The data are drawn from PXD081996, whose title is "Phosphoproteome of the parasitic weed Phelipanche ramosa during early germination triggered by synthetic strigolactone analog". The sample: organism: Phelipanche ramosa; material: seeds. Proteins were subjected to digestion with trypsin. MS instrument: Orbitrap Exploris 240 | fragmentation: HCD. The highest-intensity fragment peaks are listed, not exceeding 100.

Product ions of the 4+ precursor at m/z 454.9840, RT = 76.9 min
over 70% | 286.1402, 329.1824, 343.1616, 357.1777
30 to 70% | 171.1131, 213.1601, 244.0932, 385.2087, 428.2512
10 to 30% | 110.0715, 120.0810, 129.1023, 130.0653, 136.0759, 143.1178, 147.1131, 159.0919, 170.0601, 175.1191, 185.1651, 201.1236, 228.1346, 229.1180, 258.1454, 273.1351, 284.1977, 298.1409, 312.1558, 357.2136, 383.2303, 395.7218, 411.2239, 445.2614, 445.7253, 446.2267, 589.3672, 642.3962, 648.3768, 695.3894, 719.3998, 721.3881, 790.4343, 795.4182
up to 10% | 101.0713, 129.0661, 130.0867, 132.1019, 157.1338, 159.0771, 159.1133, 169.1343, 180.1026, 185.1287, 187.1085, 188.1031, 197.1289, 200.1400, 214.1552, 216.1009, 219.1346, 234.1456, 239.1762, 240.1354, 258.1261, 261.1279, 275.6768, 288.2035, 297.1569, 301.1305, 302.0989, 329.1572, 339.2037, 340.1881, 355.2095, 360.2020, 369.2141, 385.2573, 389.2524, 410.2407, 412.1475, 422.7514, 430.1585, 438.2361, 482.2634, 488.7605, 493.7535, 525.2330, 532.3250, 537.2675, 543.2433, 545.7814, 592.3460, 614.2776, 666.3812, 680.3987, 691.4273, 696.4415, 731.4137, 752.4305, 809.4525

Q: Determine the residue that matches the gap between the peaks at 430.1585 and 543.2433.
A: Peak-to-peak difference 113.0848; matches leucine or isoleucine (L/I), residue mass 113.0841.

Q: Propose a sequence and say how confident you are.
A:
- NEADIAINWAGGLHHAK, 99%

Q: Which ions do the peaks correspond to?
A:
- 110.07: imm(H)
- 129.10: y1-18
- 130.09: y1-17
- 147.11: y1
- 159.09: imm(W)
- 200.14: y2-18
- 201.12: y2-17
- 216.10: a2
- 244.09: b2
- 355.21: y3
- 360.20: y7(2+)
- 395.72: y8(2+)
- 412.15: b4-18
- 430.16: b4
- 488.76: y9(2+)
- 525.23: b5-18
- 537.27: y10-17(2+)
- 543.24: b5
- 545.78: y10(2+)
- 614.28: b6
- 719.40: y7
- 790.43: y8

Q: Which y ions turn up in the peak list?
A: y1, y3, y7, y8, y9 and y10.

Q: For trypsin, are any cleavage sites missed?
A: No, none.

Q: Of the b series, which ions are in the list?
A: b2, b4, b5 and b6.

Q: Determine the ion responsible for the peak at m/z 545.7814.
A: That peak, m/z 545.7814, is y10(2+): the last 10 residues (NWAGGLHHAK), charge 2+.